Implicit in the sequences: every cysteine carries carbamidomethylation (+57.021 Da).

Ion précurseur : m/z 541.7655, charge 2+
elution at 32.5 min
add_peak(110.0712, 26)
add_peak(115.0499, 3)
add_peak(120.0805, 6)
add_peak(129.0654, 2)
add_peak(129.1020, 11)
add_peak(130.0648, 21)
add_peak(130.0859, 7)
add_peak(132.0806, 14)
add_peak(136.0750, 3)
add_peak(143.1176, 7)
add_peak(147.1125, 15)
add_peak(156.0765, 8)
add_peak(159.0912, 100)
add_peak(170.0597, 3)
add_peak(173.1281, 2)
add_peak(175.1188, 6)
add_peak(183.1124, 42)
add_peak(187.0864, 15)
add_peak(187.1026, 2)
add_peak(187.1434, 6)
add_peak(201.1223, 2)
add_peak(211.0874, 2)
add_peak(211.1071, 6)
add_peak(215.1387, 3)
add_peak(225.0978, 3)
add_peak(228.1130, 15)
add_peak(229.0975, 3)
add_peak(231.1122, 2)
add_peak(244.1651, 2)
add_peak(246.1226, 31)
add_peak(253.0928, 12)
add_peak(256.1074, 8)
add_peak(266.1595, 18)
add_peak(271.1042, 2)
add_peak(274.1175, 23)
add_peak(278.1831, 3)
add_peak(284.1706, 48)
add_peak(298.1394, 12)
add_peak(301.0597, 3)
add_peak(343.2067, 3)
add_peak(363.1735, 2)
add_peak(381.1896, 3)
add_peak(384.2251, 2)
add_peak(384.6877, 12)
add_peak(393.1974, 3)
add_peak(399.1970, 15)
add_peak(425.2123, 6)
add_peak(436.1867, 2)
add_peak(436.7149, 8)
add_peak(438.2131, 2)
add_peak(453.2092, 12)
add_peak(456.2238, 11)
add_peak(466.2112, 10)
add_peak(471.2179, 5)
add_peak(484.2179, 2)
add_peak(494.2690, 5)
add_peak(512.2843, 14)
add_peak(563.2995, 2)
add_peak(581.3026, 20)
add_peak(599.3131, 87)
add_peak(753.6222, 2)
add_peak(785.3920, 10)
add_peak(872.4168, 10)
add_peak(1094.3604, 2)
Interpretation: (-17.03)-QVSWSLDHK 99%
Molecular formula: C49H71N13O15 | Theoretical neutral mass: 1081.5193 Da | Precursor mass error: -2.6 ppm | Intensity explained: 79% | Protein match: Translocon-associated protein subunit delta (SSR4, P51571) | Protein's organism: Homo sapiens | Observed mass: 1081.516 Da | Order not fixed by the main ion series: Q1-V2
Fragment matches: 147.1125 y1; 284.1706 y2; 399.1970 y3; 512.2843 y4; 599.3131 y5; 785.3920 y6; 393.1974 y6++; 872.4168 y7; 436.7149 y7++; 211.1071 b2; 298.1394 b3; 484.2179 b4; 129.1020 y1-H2O; 130.0859 y1-NH3; 266.1595 y2-H2O; 381.1896 y3-H2O; 494.2690 y4-H2O; 581.3026 y5-H2O; 384.6877 y6-NH3++; 466.2112 b4-H2O; 183.1124 a2; 456.2238 a4; 173.1281 internal-SL-CO; 201.1223 internal-SL; 225.0978 internal-DH-CO; 246.1226 internal-SW-CO; 253.0928 internal-DH; 256.1074 internal-SW-H2O; 274.1175 internal-SW; 453.2092 internal-SLDH; 110.0712 immonium H; 159.0912 immonium W

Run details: Sample organism: Homo sapiens. Conditions of this sample: run type: fraction series; strain: MHCC97H; material: cells; health: hepatocellular carcinoma; method: Q Exactive, data-dependent LC-MS/MS. Fragmentation used: HCD.